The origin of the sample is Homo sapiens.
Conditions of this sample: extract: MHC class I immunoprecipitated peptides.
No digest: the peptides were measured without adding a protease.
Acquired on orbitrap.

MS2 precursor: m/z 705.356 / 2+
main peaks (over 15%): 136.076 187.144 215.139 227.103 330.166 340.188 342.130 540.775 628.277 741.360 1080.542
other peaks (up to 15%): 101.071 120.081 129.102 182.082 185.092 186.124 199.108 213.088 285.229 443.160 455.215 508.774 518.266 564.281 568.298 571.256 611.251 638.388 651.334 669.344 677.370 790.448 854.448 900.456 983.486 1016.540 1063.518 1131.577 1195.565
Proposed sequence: TIDPELLGKM(ox)NY [0.99]
PTMs: oxidation on M10 | Formula: C62H100N14O21S | Theoretical neutral mass: 1408.6908 Da | Matched intensity: 91% | Bonds covered: 9 of 11 | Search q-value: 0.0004 | Taxon: Homo sapiens
Ions assigned: a2 = 187.144, y5 = 628.277, y9 = 1080.542, b2 = 215.139, immonium Y = 136.076, int. DPE = 342.130, y6 = 741.360, b3 = 330.166, int. PE = 227.103, int. PEL = 340.188, y9++ = 540.775, y9-CH4SO = 1016.540, y7 = 854.448, y10 = 1195.565, int. IDPE = 455.215, y5-CH4SO = 564.281, y1 = 182.082, y3 = 443.160, int. PE-CO = 199.108, int. PELLGK = 638.388, y4 = 571.256, y9-CH4SO++ = 508.774, b6-H2O = 651.334, int. DP = 213.088, int. GK = 186.124, y10-CH4SO = 1131.577, y8 = 983.486, y7-CH4SO = 790.448, b6 = 669.344, int. DP-CO = 185.092, y9-NH3 = 1063.518, y5-NH3 = 611.251